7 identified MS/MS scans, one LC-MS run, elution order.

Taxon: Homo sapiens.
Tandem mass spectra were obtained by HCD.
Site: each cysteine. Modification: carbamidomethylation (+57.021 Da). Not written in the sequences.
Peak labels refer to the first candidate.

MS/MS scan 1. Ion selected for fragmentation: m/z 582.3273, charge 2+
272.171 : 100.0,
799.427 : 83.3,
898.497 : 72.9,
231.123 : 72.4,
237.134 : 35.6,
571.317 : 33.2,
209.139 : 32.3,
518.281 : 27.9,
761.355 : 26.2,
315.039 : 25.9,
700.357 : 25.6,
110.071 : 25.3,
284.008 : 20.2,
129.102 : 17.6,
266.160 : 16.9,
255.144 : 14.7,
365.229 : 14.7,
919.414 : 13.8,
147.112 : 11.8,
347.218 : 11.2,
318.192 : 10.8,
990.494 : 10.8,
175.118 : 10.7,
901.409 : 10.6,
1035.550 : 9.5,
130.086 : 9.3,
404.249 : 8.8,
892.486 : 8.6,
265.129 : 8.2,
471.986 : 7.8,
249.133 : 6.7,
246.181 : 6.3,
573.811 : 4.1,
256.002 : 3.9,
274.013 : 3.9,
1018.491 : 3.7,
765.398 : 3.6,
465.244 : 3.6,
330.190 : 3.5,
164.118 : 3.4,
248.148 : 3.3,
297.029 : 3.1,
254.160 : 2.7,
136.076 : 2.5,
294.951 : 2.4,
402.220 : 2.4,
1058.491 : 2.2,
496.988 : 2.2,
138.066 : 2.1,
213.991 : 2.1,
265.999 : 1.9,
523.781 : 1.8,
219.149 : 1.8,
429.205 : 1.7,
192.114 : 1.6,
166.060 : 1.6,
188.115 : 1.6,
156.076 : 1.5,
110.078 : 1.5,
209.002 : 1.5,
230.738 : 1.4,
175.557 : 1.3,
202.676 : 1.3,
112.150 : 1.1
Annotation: 175.118 [y1] | 272.171 [y2] | 571.317 [y5] | 700.357 [y6] | 799.427 [y7] | 898.497 [y8] | 1035.550 [y9] | 518.281 [y9++] | 266.160 [b2] | 365.229 [b3] | 892.486 [b8] | 254.160 [y2-H2O] | 255.144 [y2-NH3] | 248.148 [b2-H2O] | 249.133 [b2-NH3] | 347.218 [b3-H2O] | 573.811 [p-NH3++] | 209.139 [int HV-CO] | 237.134 [int HV] | 465.244 [int HVVE] | 110.071 [imm. H]
Peptide call: KHVVEGLEPR (confidence 99%)
Bond coverage: 7 of 9

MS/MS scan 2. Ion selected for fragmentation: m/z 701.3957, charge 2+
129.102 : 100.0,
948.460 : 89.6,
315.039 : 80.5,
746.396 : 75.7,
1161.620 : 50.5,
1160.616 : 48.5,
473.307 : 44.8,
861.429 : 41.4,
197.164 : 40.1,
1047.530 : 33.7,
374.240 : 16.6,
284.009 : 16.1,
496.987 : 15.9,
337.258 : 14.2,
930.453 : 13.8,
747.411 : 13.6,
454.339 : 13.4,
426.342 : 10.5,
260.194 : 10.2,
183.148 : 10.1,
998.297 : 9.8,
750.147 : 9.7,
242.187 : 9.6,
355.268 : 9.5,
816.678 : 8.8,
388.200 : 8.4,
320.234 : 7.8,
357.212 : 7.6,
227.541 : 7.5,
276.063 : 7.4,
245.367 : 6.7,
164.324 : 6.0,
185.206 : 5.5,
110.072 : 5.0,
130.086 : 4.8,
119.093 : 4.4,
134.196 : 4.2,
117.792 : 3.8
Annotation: 260.194 [y2] | 374.240 [y3] | 473.307 [y4] | 746.396 [y7] | 861.429 [y8] | 948.460 [y9] | 1047.530 [y10] | 1160.616 [y11] | 242.187 [b2] | 355.268 [b3] | 454.339 [b4] | 357.212 [b7++] | 129.102 [y1-H2O] | 130.086 [y1-NH3] | 930.453 [y9-H2O] | 337.258 [b3-H2O] | 426.342 [a4] | 1161.620 [y11 M+1]
Peptide call: KILVSN[Deamidated]GTDVNLK (confidence 99%)
Bond coverage: 9 of 12

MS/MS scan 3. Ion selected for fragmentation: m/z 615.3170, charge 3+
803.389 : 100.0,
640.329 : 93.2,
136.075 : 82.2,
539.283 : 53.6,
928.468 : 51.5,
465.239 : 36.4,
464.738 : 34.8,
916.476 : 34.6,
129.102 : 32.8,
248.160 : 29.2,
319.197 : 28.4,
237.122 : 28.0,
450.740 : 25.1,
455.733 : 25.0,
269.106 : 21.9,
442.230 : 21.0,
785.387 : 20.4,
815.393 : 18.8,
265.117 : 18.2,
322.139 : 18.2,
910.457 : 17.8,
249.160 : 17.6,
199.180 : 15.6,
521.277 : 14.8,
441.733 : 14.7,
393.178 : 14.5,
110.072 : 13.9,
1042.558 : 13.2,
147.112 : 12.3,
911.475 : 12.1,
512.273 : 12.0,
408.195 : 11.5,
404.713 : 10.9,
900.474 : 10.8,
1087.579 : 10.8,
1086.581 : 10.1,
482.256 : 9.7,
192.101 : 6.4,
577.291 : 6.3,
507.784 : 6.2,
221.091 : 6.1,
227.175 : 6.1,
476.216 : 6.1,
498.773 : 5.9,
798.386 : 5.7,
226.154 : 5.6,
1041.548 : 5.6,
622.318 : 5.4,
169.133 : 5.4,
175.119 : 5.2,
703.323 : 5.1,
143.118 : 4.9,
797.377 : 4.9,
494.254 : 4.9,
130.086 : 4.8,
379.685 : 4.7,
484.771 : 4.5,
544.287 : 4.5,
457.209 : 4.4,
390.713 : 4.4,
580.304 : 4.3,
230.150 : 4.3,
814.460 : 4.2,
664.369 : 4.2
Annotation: 147.112 [y1] | 248.160 [y2] | 319.197 [y3] | 482.256 [y4] | 539.283 [y5] | 640.329 [y6] | 803.389 [y7] | 916.476 [y8] | 1086.581 [y10] | 226.154 [b2] | 494.254 [b4] | 379.685 [b6++] | 815.393 [b7] | 408.195 [b7++] | 928.468 [b8] | 464.738 [b8++] | 1041.548 [b9] | 521.277 [b9++] | 129.102 [y1-H2O] | 130.086 [y1-NH3] | 230.150 [y2-H2O] | 465.239 [y4-NH3] | 622.318 [y6-H2O] | 785.387 [y7-H2O] | 577.291 [b5-H2O] | 797.377 [b7-H2O] | 910.457 [b8-H2O] | 455.733 [b8-H2O++] | 512.273 [b9-H2O++] | 900.474 [a8] | 199.180 [int II-CO] | 221.091 [int YG] | 227.175 [int II] | 237.122 [int TY-CO] | 265.117 [int TY] | 269.106 [int MH] | 322.139 [int TYG] | 393.178 [int TGYA] | 110.072 [imm. H] | 136.075 [imm. Y] | 1087.579 [y10 M+1]
Peptide call: PKMHTYGIIYTGYATK (confidence 99%)
Bond coverage: 12 of 15

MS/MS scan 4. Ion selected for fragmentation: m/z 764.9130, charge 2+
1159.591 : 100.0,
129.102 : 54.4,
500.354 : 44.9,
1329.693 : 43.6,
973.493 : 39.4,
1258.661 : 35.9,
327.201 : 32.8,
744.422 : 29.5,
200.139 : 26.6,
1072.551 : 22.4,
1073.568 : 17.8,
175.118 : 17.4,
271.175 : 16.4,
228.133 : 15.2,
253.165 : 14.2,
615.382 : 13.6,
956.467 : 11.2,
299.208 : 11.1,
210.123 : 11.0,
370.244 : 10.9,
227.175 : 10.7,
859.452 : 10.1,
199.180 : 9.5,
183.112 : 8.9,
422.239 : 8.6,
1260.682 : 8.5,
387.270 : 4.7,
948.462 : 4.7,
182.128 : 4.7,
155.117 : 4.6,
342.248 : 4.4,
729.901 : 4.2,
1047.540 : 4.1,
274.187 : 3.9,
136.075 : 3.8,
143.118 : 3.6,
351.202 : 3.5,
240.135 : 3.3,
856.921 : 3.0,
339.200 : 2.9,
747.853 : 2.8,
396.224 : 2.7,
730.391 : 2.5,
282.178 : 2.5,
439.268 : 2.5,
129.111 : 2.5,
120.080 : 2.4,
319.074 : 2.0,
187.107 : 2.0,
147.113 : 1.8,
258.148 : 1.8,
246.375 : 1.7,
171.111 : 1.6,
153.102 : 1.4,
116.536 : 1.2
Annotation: 175.118 [y1] | 274.187 [y2] | 387.270 [y3] | 500.354 [y4] | 615.382 [y5] | 744.422 [y6] | 859.452 [y7] | 973.493 [y8] | 1072.551 [y9] | 1159.591 [y10] | 1258.661 [y11] | 1329.693 [y12] | 370.244 [y3-NH3] | 956.467 [y8-NH3] | 143.118 [int AV-CO] | 171.111 [int AV] | 187.107 [int VS] | 199.180 [int LL-CO] | 227.175 [int LL]
Peptide call: [Carbamyl]-RAVSVNDEDLLVR (confidence 90%)
Bond coverage: 12 of 12

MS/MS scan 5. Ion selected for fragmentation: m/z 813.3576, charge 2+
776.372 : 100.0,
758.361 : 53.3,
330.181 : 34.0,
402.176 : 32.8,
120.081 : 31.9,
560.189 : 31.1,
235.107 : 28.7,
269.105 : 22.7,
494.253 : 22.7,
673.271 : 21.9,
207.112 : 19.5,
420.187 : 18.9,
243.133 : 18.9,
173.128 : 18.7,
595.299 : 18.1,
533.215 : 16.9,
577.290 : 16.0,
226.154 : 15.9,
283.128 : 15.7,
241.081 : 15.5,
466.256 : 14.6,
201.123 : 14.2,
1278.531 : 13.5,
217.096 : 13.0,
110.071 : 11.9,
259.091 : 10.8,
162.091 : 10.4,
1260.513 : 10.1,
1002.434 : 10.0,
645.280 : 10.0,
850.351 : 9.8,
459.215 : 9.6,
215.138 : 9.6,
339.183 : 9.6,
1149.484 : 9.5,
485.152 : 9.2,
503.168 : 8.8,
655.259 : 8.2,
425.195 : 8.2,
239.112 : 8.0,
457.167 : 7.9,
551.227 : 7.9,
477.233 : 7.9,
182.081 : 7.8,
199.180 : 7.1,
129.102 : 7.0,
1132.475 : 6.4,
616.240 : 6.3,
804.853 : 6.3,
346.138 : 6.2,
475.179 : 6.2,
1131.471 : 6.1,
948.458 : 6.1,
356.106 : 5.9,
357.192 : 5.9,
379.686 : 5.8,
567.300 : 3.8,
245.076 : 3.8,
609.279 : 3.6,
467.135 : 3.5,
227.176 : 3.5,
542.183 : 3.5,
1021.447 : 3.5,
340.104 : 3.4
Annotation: 182.081 [y1] | 283.128 [y2] | 420.187 [y3] | 551.227 [y4] | 776.372 [y6] | 1149.484 [y9] | 1278.531 [y10] | 235.107 [b2] | 477.233 [b4] | 850.351 [b7] | 402.176 [y3-H2O] | 533.215 [y4-H2O] | 758.361 [y6-H2O] | 379.686 [y6-H2O++] | 1002.434 [y8-H2O] | 1131.471 [y9-H2O] | 1260.513 [y10-H2O] | 217.096 [b2-H2O] | 330.181 [b3-H2O] | 207.112 [a2] | 804.853 [p-NH3++] | 173.128 [int SI-CO] | 201.123 [int SI] | 215.138 [int IE-CO] | 226.154 [int PK] | 239.112 [int HT] | 241.081 [int EE-H2O] | 243.133 [int IE] | 245.076 [int ED] | 259.091 [int EE] | 269.105 [int MH] | 357.192 [int PKM] | 494.253 [int PKMH] | 595.299 [int PKMHT] | 110.071 [imm. H] | 120.081 [imm. F] | 1132.475 [y9-H2O M+1]
Peptide call: FSIEEEDPKMHTY (confidence 99%)
Bond coverage: 8 of 12

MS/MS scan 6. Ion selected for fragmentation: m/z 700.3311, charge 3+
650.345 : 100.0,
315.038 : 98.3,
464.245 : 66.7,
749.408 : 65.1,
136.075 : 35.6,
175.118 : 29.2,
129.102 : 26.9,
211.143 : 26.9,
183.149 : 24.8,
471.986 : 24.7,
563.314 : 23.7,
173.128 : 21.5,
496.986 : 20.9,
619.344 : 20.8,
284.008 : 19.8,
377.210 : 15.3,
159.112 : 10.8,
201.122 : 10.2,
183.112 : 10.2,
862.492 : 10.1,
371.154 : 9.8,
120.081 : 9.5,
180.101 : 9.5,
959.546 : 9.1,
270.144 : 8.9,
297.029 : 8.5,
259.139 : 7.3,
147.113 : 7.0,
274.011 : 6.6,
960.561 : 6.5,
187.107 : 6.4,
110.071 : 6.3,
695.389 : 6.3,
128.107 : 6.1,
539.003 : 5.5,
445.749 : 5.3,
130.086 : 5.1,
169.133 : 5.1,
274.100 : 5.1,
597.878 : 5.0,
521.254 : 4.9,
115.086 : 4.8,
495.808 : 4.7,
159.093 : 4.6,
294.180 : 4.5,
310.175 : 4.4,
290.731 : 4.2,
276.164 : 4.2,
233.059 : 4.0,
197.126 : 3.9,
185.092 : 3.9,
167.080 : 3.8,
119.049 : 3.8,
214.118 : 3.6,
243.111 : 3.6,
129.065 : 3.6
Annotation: 175.118 [y1] | 276.164 [y2] | 377.210 [y3] | 464.245 [y4] | 563.314 [y5] | 650.345 [y6] | 749.408 [y7] | 862.492 [y8] | 959.546 [y9] | 259.139 [y2-NH3] | 180.101 [y3-H2O++] | 159.112 [int VS-CO] | 167.080 [int SP-H2O] | 183.149 [int PL-CO] | 185.092 [int SP] | 187.107 [int VS] | 211.143 [int PL] | 274.100 [int SGE] | 371.154 [int PSGE] | 136.075 [imm. Y]
Peptide call: [Acetyl]-TSPSGECEYSPLVSVSTTR (confidence 90%)
Bond coverage: 9 of 18

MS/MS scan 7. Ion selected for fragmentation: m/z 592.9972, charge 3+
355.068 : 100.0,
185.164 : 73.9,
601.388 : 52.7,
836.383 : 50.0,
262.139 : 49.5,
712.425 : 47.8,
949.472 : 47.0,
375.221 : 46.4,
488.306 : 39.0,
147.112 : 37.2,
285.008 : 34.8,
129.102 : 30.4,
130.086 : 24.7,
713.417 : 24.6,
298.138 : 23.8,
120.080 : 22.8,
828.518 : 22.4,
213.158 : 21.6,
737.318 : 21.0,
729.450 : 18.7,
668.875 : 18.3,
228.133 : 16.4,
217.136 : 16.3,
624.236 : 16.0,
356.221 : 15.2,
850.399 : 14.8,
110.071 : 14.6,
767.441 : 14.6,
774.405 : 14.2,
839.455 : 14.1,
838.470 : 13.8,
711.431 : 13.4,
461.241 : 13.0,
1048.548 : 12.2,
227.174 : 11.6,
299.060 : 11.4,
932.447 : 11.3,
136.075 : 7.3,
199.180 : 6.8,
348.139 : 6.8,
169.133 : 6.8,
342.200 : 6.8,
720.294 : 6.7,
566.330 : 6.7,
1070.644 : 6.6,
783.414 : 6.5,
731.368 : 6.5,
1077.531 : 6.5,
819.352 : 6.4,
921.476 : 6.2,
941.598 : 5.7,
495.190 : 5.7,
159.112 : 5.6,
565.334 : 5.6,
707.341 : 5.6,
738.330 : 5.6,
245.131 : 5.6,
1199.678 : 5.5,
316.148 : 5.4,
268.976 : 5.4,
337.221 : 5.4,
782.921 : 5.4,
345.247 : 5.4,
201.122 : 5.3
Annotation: 147.112 [y1] | 262.139 [y2] | 375.221 [y3] | 488.306 [y4] | 601.388 [y5] | 729.450 [y6] | 828.518 [y7] | 941.598 [y8] | 1070.644 [y9] | 1199.678 [y10] | 668.875 [y11++] | 782.921 [y13++] | 839.455 [y14++] | 213.158 [b2] | 707.341 [b6] | 836.383 [b7] | 949.472 [b8] | 1048.548 [b9] | 129.102 [y1-H2O] | 130.086 [y1-NH3] | 711.431 [y6-H2O] | 712.425 [y6-NH3] | 356.221 [y6-H2O++] | 774.405 [y13-NH3++] | 819.352 [b7-NH3] | 932.447 [b8-NH3] | 185.164 [a2] | 921.476 [a8] | 199.180 [int LL-CO] | 227.174 [int LL] | 228.133 [int LN] | 342.200 [int ELV] | 495.190 [int NNHE] | 110.071 [imm. H]
Peptide call: VLNNHEELVQLLLDK (confidence 99%)
Bond coverage: 13 of 14